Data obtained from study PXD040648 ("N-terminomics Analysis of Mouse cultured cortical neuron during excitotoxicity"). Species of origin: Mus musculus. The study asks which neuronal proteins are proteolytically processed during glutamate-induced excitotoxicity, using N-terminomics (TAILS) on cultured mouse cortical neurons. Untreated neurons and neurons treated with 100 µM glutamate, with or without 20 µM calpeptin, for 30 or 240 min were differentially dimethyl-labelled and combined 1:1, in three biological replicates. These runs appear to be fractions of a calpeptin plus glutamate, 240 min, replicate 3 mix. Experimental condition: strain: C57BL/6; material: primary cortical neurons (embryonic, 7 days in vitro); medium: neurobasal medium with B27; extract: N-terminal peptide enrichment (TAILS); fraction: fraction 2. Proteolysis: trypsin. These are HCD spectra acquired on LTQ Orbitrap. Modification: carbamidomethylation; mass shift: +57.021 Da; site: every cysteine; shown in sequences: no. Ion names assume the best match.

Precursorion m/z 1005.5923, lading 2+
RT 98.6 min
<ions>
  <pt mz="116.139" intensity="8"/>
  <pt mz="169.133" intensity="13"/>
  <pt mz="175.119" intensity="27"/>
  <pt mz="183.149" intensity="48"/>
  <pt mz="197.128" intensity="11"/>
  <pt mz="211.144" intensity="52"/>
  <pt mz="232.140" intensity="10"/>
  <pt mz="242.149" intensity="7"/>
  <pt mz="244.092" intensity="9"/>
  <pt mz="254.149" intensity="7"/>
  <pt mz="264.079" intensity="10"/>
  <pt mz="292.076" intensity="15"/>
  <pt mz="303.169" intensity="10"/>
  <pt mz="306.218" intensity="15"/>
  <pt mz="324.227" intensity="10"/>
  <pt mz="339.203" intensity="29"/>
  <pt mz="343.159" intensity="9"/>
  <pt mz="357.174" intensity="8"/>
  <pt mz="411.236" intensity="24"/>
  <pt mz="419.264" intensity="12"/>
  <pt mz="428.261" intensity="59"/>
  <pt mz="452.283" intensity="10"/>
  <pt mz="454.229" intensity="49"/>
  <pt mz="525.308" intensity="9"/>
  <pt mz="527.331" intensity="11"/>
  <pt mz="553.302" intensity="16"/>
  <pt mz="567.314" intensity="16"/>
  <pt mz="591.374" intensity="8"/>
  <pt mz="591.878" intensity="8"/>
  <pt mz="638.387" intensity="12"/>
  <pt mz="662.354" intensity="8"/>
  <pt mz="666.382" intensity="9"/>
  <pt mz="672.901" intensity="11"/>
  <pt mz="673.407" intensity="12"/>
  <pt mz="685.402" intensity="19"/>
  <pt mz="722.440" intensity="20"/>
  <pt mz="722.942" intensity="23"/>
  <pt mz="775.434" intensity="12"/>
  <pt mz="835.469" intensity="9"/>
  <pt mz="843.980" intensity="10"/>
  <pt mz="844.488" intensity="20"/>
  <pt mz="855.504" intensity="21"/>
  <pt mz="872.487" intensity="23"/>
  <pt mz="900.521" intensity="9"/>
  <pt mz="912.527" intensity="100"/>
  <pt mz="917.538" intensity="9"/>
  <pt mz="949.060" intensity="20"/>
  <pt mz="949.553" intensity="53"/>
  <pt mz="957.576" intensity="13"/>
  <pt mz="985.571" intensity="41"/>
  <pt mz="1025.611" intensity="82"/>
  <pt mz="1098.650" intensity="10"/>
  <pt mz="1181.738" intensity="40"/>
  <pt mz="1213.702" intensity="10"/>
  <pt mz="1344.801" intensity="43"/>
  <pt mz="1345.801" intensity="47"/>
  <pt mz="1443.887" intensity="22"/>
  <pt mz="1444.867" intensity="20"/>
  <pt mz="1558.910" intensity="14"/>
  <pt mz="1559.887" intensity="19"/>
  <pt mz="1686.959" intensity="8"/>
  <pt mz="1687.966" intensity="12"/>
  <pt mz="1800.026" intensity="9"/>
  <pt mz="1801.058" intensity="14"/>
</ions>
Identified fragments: y1 +R 175.119, y2 +G 232.140, y4 +PV 428.261, y5 +V 527.331, y7 +GT 685.402, y9 +GI 855.504, y10 +G 912.527, y11 +I 1025.611, y12 +K(+28.03) 1181.738, y12++ 591.374, y13 +Y 1344.801, y13++ 672.901, y14 +V 1443.887, y14++ 722.440, y15 +D 1558.910, y16 +Q 1686.959, y16++ 843.980, y17 +L 1800.026, y17++ 900.521, y18++ +P 949.060, b2 +LP 211.144, b3 +L 324.227, b4 +Q 452.283, b5 +D 567.314, b6 +V 666.382, b8 +YK(+28.03) 985.571, b9 +I 1098.650, y4-NH3 411.236, y16-NH3++ 835.469, b3-H2O 306.218, a2 183.149, a6 638.387, a8 957.576, int. VP-CO 169.133, int. VP 197.128, int. LQ 242.149, int. QD 244.092, int. PVG 254.149, int. PLQ 339.203, int. QDV 343.159, int. LQD 357.174, int. VYK(+28.03) 419.264, int. PLQD 454.229, y12++ M+1 591.878, y13++ M+1 673.407, y14++ M+1 722.942, y16++ M+1 844.488, y13 M+1 1345.801, y16 M+1 1687.966
Peptide call: LPLQDVYK(+28.03)IGGIGTVPVGR, fairly high, 90%
Modifications: dimethylation on K8; Elemental formula: C93H156N24O25; Monoisotopic mass: 2009.1673 Da; Precursor error: +1.3 ppm; Cleavages seen: 15 of 18; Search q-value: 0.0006; Measured neutral mass: 2009.170 Da